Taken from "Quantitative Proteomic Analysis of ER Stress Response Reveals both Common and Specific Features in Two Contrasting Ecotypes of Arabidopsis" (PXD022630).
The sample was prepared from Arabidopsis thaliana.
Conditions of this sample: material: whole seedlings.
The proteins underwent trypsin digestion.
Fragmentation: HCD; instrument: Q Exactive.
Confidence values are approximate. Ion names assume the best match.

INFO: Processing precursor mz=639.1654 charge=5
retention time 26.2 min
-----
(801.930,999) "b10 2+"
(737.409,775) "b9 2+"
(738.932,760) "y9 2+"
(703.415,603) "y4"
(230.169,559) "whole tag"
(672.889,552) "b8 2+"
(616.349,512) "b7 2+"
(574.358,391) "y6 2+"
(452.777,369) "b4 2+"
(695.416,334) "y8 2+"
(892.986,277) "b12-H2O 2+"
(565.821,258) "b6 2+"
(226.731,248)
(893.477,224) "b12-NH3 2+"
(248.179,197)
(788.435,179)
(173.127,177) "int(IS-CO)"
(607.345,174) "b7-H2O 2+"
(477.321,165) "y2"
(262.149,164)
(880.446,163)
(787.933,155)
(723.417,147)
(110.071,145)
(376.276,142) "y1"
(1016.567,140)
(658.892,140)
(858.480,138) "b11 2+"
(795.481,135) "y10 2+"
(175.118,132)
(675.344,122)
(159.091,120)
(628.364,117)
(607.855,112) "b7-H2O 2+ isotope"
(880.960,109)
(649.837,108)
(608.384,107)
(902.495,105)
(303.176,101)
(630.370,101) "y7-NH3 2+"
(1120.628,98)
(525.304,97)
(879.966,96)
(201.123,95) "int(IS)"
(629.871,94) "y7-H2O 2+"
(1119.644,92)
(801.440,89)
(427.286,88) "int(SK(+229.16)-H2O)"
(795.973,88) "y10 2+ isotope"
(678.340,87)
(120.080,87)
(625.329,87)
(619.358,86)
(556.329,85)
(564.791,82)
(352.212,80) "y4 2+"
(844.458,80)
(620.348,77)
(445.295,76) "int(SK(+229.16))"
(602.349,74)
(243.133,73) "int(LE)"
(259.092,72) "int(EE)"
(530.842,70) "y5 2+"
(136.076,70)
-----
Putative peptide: (+229.16)-TESK(+229.16)PETLEEISLESK(+229.16)PETK(+229.16)
Assignment confidence: 0.99
Other possibilities: none found
Calculated mass: 3190.7996 Da
Precursor error: -2.8 ppm
Explained intensity: 68%
Bonds covered: 13 of 19
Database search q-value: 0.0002
Neutral mass: 3190.791 Da